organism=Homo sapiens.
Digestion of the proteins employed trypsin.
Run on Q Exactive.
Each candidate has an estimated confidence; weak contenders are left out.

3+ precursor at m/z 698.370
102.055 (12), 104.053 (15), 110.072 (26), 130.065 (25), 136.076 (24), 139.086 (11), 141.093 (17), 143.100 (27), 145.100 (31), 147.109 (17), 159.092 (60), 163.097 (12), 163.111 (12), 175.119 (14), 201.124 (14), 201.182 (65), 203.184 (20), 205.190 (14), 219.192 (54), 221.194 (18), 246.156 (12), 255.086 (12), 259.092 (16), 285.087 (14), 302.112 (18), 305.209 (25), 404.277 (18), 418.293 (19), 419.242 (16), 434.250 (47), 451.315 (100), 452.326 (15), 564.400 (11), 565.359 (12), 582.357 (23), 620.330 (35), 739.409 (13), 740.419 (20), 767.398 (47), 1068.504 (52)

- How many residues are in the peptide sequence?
  It contains 12 residues.

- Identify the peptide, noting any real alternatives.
  (itraq8)-EWFWDLATGTMK(itraq8) (confidence 0.99)

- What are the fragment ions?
  102.055 imm. E
104.053 imm. M
159.092 imm. W
302.112 internal WD
305.209 cleaved tag
434.250 b1
451.315 y1
582.357 y2
620.330 b2
739.409 a3
740.419 y4
767.398 b3
1068.504 b5

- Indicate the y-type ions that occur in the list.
  y1, y2 and y4.

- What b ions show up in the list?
  b1, b2, b3 and b5.